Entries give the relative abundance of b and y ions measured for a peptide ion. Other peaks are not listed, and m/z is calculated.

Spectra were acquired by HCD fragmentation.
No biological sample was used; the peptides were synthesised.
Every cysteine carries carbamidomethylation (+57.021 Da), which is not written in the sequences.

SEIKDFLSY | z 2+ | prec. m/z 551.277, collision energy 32
182.081  1.00 = y1
217.082  0.34 = b2
269.113  0.68 = y2
330.166  0.05 = b3
458.261  0.02 = b4
573.288  0.18 = b5
720.356  0.29 = b6
772.388  0.14 = y6
833.440  0.15 = b7
885.472  0.11 = y7
920.472  0.06 = b8

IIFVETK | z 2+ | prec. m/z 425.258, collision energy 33
147.113  0.25 = y1
227.175  0.17 = b2
248.160  0.69 = y2
374.244  0.03 = b3
377.203  0.34 = y3
476.271  0.28 = y4
623.340  1.00 = y5
736.424  0.25 = y6

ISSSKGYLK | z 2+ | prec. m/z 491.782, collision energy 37
147.113  0.78 = y1
201.123  0.28 = b2
260.197  0.18 = y2
348.208  0.06 = y6++
391.724  0.16 = y7++
423.260  0.09 = y3
435.240  0.39 = y8++
480.282  0.58 = y4
608.377  0.20 = y5
695.409  0.36 = y6
723.367  0.24 = b7
782.441  0.62 = y7
869.473  1.00 = y8

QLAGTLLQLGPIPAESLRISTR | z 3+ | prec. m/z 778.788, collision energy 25
175.119  0.01 = y1
242.150  0.16 = b2
313.187  0.08 = b3
370.208  0.02 = b4
416.754  0.01 = y7++
471.256  0.03 = b5
565.320  0.13 = y10++
584.340  0.06 = b6
670.388  0.27 = y12++
697.424  0.05 = b7
698.899  1.00 = y13++
755.441  0.55 = y14++
819.470  0.60 = y15++
825.483  0.04 = b8
832.500  0.01 = y7
876.012  0.57 = y16++
932.554  0.26 = y17++
938.567  0.05 = b9
983.078  0.08 = y18++
995.588  0.01 = b10
1011.589  0.28 = y19++
1047.108  0.51 = y20++
1103.650  0.02 = y21++

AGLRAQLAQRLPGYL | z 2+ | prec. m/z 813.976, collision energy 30
132.102  0.06 = y1
242.150  0.06 = b3
295.165  0.16 = y2
352.187  0.06 = y3
398.251  0.34 = b4
449.239  1.00 = y4
469.288  0.09 = b5
533.317  1.00 = b10++
562.324  0.16 = y5
589.859  0.59 = b11++
597.347  0.09 = b6
666.897  0.12 = b13++
693.404  0.12 = y12++
710.431  0.16 = b7
718.425  0.06 = y6
748.428  0.41 = b14++
749.946  0.06 = y13++
778.457  0.03 = y14++
781.468  0.19 = b8
846.483  0.12 = y7
909.526  0.09 = b9
917.520  0.28 = y8
1030.604  0.19 = y9
1158.663  0.19 = y10
1229.700  0.34 = y11

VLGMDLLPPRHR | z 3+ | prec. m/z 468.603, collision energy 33
175.119  0.16 = y1
213.160  0.09 = b2
270.181  0.03 = b3
312.178  0.03 = y2
331.696  0.20 = y5++
388.238  0.05 = y6++
444.780  0.20 = y7++
468.279  0.06 = y3
502.293  0.11 = y8++
565.332  0.02 = y4
567.814  0.06 = y9++
596.324  1.00 = y10++
652.866  0.32 = y11++
662.385  0.17 = y5
775.469  0.02 = y6

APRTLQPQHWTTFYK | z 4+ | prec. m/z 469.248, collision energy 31
147.113  0.42 = y1
169.097  0.02 = b2
270.169  0.06 = b5++
310.176  0.39 = y2
325.198  0.07 = b3
334.198  0.10 = b6++
403.201  0.13 = y9+++
426.246  0.26 = b4
457.245  0.20 = y3
491.743  0.35 = y7++
515.283  0.02 = b9++
539.330  1.00 = b5
555.772  0.03 = y8++
558.292  0.22 = y4
569.298  0.09 = y13+++
601.649  0.43 = y14+++
604.298  0.89 = y9++
659.340  0.47 = y5
667.389  0.28 = b6
724.870  0.02 = y11++
845.419  0.51 = y6
892.500  0.07 = b8
982.478  0.52 = y7
1110.537  0.02 = y8
1207.589  0.02 = y9

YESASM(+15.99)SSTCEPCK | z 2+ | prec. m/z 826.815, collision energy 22
147.113  0.07 = y1
293.113  0.38 = b2
307.143  0.02 = y2
380.145  0.16 = b3
404.196  0.84 = y3
451.182  0.13 = b4
533.239  0.16 = y4
538.214  0.07 = b5
601.728  0.10 = y10++
637.247  0.07 = y11++
680.763  1.00 = y12++
685.250  0.14 = b6
693.269  0.14 = y5
745.284  0.09 = y13++
772.282  0.11 = b7
794.317  0.19 = y6
859.314  0.05 = b8
881.349  0.28 = y7
960.362  0.05 = b9
968.381  0.47 = y8
1115.417  0.22 = y9
1120.392  0.07 = b10
1202.449  0.49 = y10
1249.435  0.36 = b11
1273.486  0.12 = y11
1360.518  0.28 = y12
1506.518  0.04 = b13

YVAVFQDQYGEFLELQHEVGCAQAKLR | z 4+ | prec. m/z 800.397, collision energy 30
175.119  0.09 = y1
263.139  0.97 = b2
288.203  0.04 = y2
334.176  1.00 = b3
416.298  0.03 = y3
433.245  0.19 = b4
452.245  0.04 = y8++
487.335  0.09 = y4
501.779  0.03 = y9++
566.301  0.03 = y10++
580.313  0.07 = b5
584.646  0.04 = y15+++
615.394  0.07 = y5
633.668  0.06 = y16+++
634.830  0.21 = y11++
676.683  0.03 = y17+++
686.431  0.07 = y6
695.690  0.11 = y18+++
698.859  0.10 = y12++
708.372  0.03 = b6
750.044  0.09 = y19+++
755.401  0.22 = y13++
819.923  0.34 = y14++
823.398  0.03 = b7
831.073  0.04 = y21+++
846.461  0.04 = y7
873.759  0.07 = y22+++
876.465  0.34 = y15++
903.483  0.26 = y8
922.782  0.16 = y23+++
949.999  0.36 = y16++
955.804  0.01 = y24+++
979.484  0.02 = y25+++
1002.551  0.14 = y9
1014.520  0.14 = y17++
1043.031  0.78 = y18++
1124.563  0.51 = y19++
1131.594  0.12 = y10
1171.542  0.01 = b10
1188.592  0.10 = y20++
1246.105  0.43 = y21++
1268.653  0.11 = y11
1300.584  0.01 = b11
1310.135  0.06 = y22++
1383.669  0.03 = y23++
1396.711  0.03 = y12
1509.795  0.02 = y13

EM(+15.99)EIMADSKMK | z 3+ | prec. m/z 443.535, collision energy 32
147.113  0.83 = y1
247.144  0.65 = y4++
277.085  0.24 = b2
278.153  0.44 = y2
304.657  0.10 = y5++
340.176  0.12 = y6++
405.696  0.26 = y7++
406.128  0.27 = b3
406.248  0.15 = y3
493.280  0.62 = y4
519.212  0.22 = b4
608.307  0.80 = y5
650.252  0.04 = b5
679.344  1.00 = y6
810.385  0.49 = y7